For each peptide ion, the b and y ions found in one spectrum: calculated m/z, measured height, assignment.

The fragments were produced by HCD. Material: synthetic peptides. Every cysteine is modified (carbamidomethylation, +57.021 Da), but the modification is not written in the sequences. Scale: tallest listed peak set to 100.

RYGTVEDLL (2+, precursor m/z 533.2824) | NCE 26
132.102 19 y1
245.186 7 y2
289.158 1 b5^2
320.172 1 b2
353.680 5 b6^2
360.213 1 y3
411.193 11 b7^2
467.735 3 b8^2
478.241 4 b4
489.255 1 y4
577.309 17 b5
706.352 13 b6
821.379 100 b7
934.463 45 b8

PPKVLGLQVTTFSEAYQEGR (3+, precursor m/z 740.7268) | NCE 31
175.119 9 y1
232.140 16 y2
323.208 8 b3
361.183 13 y3
417.266 15 b8^2
422.276 3 b4
466.800 13 b9^2
489.242 20 y4
517.324 3 b10^2
535.360 7 b5
567.848 4 b11^2
592.382 3 b6
652.305 52 y5
705.466 17 b7
723.342 64 y6
833.524 27 b8
852.385 45 y7
932.593 22 b9
939.417 100 y8
1033.641 8 b10
1086.485 51 y9
1134.688 11 b11
1187.533 36 y10
1288.580 23 y11
1387.649 3 y12

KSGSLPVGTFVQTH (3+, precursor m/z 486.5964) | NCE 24
156.077 19 y1
242.629 5 y4^2
257.124 12 y2
285.666 55 b6^2
316.164 18 y5^2
335.200 5 b7^2
363.711 6 b8^2
366.687 13 y6^2
385.183 21 y3
395.198 4 y7^2
414.235 13 b9^2
473.272 100 b5
484.251 78 y4
493.259 14 y9^2
570.325 14 b6
631.320 44 y5
669.393 32 b7
726.414 23 b8
732.367 12 y6
789.389 49 y7
827.462 15 b9
888.457 7 y8
974.531 6 b10

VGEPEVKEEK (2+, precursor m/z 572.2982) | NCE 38
147.113 12 y1
157.097 59 b2
276.155 18 y2
286.140 17 b3
316.684 1 y5^2
381.206 1 y6^2
383.193 1 b4
405.198 14 y3
429.732 93 y7^2
512.235 7 b5
522.764 4 y9^2
533.293 33 y4
611.304 2 b6
632.361 39 y5
761.404 22 y6
858.457 100 y7
868.441 2 b8
987.499 3 y8
997.484 1 b9
1044.521 21 y9

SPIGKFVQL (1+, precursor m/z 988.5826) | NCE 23
298.176 7 b3
483.293 39 b5
630.361 42 b6
634.392 8 y5
691.414 24 y6
729.429 100 b7
804.498 9 y7
857.488 84 b8
901.551 6 y8

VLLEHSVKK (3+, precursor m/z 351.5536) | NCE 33
147.113 90 y1
213.160 27 b2
275.208 64 y2
299.687 66 y5^2
364.208 20 y6^2
374.276 29 y3
420.751 53 y7^2
461.308 86 y4
477.293 18 y8^2
598.367 100 y5
679.377 9 b6
727.410 86 y6
840.494 38 y7

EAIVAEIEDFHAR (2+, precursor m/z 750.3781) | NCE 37
175.119 15 y1
201.087 100 b2
246.156 9 y2
314.171 42 b3
383.215 11 y3
387.680 1 y6^2
413.239 7 b4
444.222 3 y7^2
484.277 3 b5
508.743 1 y8^2
530.283 61 y4
544.262 2 y9^2
593.796 1 y10^2
613.319 2 b6
645.310 21 y5
774.353 28 y6
887.437 36 y7
1016.480 33 y8
1087.517 71 y9
1186.585 34 y10
1299.669 3 y11

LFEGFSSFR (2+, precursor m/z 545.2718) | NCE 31
175.119 8 y1
261.160 38 b2
322.187 3 y2
390.202 4 b3
409.219 6 y3
488.730 3 y8^2
496.251 21 y4
643.320 12 y5
700.341 65 y6
829.384 100 y7
976.452 18 y8

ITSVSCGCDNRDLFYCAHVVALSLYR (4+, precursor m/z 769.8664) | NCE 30
175.119 11 y1
215.139 53 b2
302.171 3 b3
451.266 2 y3
529.311 24 y9^2
538.298 12 y4
564.830 6 y10^2
644.845 9 y11^2
651.382 13 y5
683.280 2 b12^2
699.695 10 y17^3
722.420 39 y6
726.377 11 y12^2
799.911 5 y13^2
810.388 10 y20^3
821.488 100 y7
856.453 4 y14^2
863.731 15 y21^3
892.742 68 y22^3
920.556 53 y8
925.765 21 y23^3
954.776 58 y24^3
988.458 25 y25^3
1049.039 5 y17^2
1057.615 23 y9
1128.652 12 y10
1215.078 5 y20^2
1288.683 6 y11
1338.609 5 y22^2

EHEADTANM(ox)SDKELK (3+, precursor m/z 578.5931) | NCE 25
147.113 12 y1
259.171 5 y4^2
260.197 46 y2
267.109 40 b2
389.239 1 y3
396.151 13 b3
433.718 4 y7^2
434.675 2 b8^2
467.188 2 b4
490.740 13 y8^2
508.193 4 b9^2
517.334 6 y4
526.258 5 y9^2
576.782 24 y10^2
582.215 9 b5
632.361 2 y5
634.295 11 y11^2
669.814 38 y12^2
673.270 4 b12^2
683.263 4 b6
719.393 11 y6
734.335 100 y13^2
737.791 41 b13^2
754.300 6 b7
794.333 11 b14^2
866.429 2 y7
868.343 4 b8
980.472 4 y8
1217.438 4 b11

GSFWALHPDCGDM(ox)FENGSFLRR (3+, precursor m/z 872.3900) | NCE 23
175.119 8 y1
425.238 5 y7^2
478.208 5 b4
549.246 12 b5
636.811 20 y10^2
662.330 13 b6
799.389 42 b7
802.851 18 y13^2
860.364 8 y14^2
908.891 100 y15^2
977.420 46 y16^2
1011.468 4 b9
1033.962 24 y17^2
1069.481 10 y18^2
1162.520 8 y19^2
1343.547 5 b12

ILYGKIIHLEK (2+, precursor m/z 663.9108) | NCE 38
147.113 54 y1
227.175 72 b2
276.155 29 y2
389.239 37 y3
390.239 9 b3
440.784 6 y7^2
469.295 7 y8^2
469.795 7 b8^2
526.298 100 y4
550.827 17 y9^2
575.355 28 b5
607.369 8 y10^2
639.382 49 y5
688.439 22 b6
752.466 42 y6
801.523 7 b7
880.561 9 y7
937.583 52 y8
938.582 40 b8
1100.646 50 y9
1213.730 8 y10

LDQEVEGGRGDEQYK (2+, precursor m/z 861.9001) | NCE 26
147.113 13 y1
310.176 19 y2
357.177 7 b3
486.219 14 b4
567.277 26 y4
619.294 9 y11^2
707.316 10 b13^2
739.326 25 y6
747.845 100 y13^2
805.358 12 y14^2
1009.470 21 y9
1138.512 26 y10
1156.523 25 b11
1237.581 7 y11
1285.566 8 b12
1413.624 22 b13
1576.687 13 b14

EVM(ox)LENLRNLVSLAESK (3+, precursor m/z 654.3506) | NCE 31
147.113 16 y1
229.118 16 b2
234.145 54 y2
363.187 10 y3
376.154 11 b3
434.225 23 y4
489.238 1 b4
501.258 4 b8^2
547.309 11 y5
558.279 2 b9^2
558.822 17 y10^2
614.821 2 b10^2
615.364 16 y11^2
634.341 70 y6
672.386 55 y12^2
733.409 31 y7
736.907 84 y13^2
793.449 100 y14^2
846.493 2 y8
866.967 52 y15^2
960.536 4 y9